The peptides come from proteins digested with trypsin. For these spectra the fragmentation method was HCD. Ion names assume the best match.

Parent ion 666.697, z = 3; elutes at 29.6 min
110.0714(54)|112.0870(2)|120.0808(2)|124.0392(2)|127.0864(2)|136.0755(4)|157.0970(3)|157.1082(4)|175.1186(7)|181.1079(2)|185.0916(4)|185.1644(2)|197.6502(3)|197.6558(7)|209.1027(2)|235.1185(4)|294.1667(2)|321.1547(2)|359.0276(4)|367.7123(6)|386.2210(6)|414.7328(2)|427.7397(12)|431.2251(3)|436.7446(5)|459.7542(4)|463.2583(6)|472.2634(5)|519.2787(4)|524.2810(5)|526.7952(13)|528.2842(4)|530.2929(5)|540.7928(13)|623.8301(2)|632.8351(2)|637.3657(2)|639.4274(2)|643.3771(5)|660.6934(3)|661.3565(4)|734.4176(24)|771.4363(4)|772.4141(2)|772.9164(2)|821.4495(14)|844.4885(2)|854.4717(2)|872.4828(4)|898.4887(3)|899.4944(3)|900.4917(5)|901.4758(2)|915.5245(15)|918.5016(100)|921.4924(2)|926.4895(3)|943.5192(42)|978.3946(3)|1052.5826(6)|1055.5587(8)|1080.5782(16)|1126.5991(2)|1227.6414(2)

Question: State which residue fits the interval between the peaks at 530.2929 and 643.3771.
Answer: The step is 113.0842; leucine or isoleucine (L/I) has residue mass 113.0841 and matches it.

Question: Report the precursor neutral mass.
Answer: Result 1997.069 Da; calc: (m/z − 1.00728) × 3.

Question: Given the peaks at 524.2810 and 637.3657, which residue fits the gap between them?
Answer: The gap amounts to 113.0847; the matching residue is leucine or isoleucine (L/I) at residue mass 113.0841.

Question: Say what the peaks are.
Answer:
175.1186	y1 +R
524.2810	y4 +SVY
637.3657	y5 +L
734.4176	y6 +P
367.7123	y6++
821.4495	y7 +S
918.5016	y8 +P
459.7542	y8++
1055.5587	y9 +H
528.2842	y9++
1126.5991	y10 +A
1227.6414	y11 +T
921.4924	y16++
294.1667	b2 +RH
431.2251	b3 +H
530.2929	b4 +V
643.3771	b5 +L
771.4363	b6 +Q
386.2210	b6++
872.4828	b7 +T
436.7446	b7++
943.5192	b8 +A
472.2634	b8++
1080.5782	b9 +H
540.7928	b9++
632.8351	b11++ +PS
157.1082	y1-H2O
321.1547	y2-NH3
900.4917	y8-H2O
901.4758	y8-NH3
519.2787	y9-H2O++
854.4717	b7-H2O
427.7397	b7-H2O++
926.4895	b8-NH3
463.2583	b8-H2O++
623.8301	b11-H2O++
772.4141	b14-H2O++
844.4885	a7
915.5245	a8
1052.5826	a9
660.6934	precursor-H2O+++
157.0970	int(PS-CO)
181.1079	int(AH-CO)
185.0916	int(PS)
209.1027	int(AH)
235.1185	int(HP)
110.0714	Imm-H
112.0870	Imm-R-NH3
136.0755	Imm-Y
772.9164	b14-H2O++ M+1

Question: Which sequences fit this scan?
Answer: RHHVLQTAHPSPLSVYR, 0.99

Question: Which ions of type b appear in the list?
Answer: b2, b3, b4, b5, b6, b7, b8, b9 and b11.

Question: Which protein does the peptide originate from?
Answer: Uracil-DNA glycosylase (UNG, P13051), residues 269 to 285.